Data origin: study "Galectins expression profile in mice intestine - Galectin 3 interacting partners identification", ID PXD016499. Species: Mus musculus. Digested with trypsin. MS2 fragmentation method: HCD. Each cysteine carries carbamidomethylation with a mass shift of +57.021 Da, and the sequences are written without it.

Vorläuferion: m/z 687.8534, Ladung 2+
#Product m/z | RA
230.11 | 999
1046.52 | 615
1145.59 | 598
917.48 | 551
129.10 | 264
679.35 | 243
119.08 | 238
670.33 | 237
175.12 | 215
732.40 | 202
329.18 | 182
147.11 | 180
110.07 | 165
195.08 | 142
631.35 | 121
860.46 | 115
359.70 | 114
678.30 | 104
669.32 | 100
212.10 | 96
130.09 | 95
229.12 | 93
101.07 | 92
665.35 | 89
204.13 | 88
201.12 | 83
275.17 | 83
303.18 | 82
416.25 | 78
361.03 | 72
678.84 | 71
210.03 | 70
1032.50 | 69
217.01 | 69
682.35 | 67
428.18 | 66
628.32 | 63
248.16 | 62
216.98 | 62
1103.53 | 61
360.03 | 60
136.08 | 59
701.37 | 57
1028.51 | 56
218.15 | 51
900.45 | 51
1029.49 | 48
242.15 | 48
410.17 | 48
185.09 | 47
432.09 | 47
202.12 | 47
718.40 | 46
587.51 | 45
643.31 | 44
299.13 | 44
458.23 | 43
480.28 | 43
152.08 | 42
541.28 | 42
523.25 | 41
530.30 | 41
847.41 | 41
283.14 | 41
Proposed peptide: TQVEGQTTNLQR (99%)
PTMs: none
Precursor error: +1.7 ppm
Matched intensity: 55%
Bonds covered: 9 of 11
Protein match: Junction plakoglobin (Jup, Q02257)
Peptide ends: one end was not made by the enzyme
Residues whose order the peaks leave open: T1-Q2, N9-L10
Identified fragments:
y1+: 175.12
y2+: 303.18
y4+: 530.30
y5+: 631.35
y6+: 732.40
y7+: 860.46
y8+: 917.48
y9+: 1046.52
y10+: 1145.59
b2+: 230.11
b3+: 329.18
b4+: 458.23
y8-NH3+: 900.45
y9-H2O+: 1028.51
y9-NH3+: 1029.49
y11-H2O++: 628.32
b2-H2O+: 212.10
a2+: 202.12
int(VE-CO): 201.12
int(VE): 229.12
int(LQ): 242.15
Imm-Q: 101.07